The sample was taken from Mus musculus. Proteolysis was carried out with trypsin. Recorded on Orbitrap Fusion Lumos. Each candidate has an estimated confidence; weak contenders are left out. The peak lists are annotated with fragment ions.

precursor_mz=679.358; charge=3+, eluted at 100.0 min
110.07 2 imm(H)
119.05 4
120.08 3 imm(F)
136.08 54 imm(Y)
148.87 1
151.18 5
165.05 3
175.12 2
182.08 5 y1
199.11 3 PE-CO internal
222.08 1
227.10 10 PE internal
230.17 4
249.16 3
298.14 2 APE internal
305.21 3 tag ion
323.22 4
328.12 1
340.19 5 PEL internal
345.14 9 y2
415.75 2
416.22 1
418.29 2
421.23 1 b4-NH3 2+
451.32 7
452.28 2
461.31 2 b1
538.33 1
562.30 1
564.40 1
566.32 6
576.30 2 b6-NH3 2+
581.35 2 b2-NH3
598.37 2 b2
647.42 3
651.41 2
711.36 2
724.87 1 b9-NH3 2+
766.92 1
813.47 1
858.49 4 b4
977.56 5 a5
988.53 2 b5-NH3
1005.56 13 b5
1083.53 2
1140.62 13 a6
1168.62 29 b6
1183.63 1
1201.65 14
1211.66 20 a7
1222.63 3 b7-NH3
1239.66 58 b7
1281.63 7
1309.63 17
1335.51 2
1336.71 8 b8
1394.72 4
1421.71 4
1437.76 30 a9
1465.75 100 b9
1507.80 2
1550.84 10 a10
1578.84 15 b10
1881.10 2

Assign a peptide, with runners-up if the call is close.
{"[TMTpro]-RHPYFYAPELLYY": 0.99}

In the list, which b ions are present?
b1, b2, b4, b5, b6, b7, b8, b9 and b10.

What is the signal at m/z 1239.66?
mz=1239.66; ion=b7; description=the first 7 residues (RHPYFYA), charge 1+

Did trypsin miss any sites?
1 missed, following R1.

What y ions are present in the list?
y1 and y2.